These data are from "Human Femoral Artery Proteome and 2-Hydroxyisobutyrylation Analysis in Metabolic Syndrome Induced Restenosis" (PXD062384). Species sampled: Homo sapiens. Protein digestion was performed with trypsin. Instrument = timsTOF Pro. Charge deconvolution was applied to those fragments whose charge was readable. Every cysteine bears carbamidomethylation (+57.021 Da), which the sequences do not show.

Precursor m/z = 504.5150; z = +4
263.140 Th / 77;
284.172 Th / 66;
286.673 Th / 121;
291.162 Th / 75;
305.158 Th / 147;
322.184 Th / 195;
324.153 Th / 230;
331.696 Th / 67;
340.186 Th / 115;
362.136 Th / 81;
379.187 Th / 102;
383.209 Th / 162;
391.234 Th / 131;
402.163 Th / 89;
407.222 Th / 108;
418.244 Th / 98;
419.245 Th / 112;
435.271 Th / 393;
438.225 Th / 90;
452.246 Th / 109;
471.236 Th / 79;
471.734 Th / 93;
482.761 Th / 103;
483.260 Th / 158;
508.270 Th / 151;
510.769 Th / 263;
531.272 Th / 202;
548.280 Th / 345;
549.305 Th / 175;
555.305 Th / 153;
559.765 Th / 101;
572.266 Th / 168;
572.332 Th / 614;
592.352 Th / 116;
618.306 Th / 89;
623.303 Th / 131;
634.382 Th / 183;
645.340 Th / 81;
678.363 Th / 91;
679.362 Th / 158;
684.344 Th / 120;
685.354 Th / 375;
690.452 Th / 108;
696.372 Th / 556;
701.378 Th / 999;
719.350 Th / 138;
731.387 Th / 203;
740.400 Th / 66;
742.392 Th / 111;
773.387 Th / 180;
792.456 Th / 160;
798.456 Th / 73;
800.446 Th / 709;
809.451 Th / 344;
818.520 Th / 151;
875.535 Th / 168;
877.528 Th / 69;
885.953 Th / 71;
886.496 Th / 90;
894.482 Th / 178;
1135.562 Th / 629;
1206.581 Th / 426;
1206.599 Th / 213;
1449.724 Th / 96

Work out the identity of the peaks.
[(322.184, "y2 +FR"), (435.271, "y3 +L"), (572.332, "y4 +H"), (286.673, "y4(2+)"), (701.378, "y5 +E"), (800.446, "y6 +V"), (510.769, "y8(2+) +GY"), (1135.562, "y9 +N[+0.9840]"), (379.187, "y9(3+)"), (1206.599, "y10 +A"), (773.387, "y13(2+) +PEI"), (548.280, "y14(3+) +P"), (885.953, "y15(2+) +K"), (284.172, "b5(2+)"), (696.372, "b6 +E"), (809.451, "b7 +I"), (305.158, "y2-NH3"), (418.244, "y3-NH3"), (555.305, "y4-NH3"), (684.344, "y5-NH3"), (559.765, "y9-NH3(2+)"), (678.363, "b6-H2O"), (263.140, "YV internal"), (324.153, "PPE internal"), (340.186, "PEI internal"), (549.305, "PKPPE internal"), (623.303, "PPEIAN[+0.9840] internal")]

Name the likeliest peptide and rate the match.
#1 FPKPPEIAN[+0.9840]GYVEHLFR | very strong

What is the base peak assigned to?
m/z 701.378 is due to y5, that is, the last 5 residues (EHLFR), charge 1+.

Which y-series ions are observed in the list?
y2, y3, y4, y5, y6, y8, y9, y10, y13, y14 and y15.

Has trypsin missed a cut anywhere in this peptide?
None were missed.

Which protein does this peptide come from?
Haptoglobin-related protein (HPR, P00739), residues 34 to 50.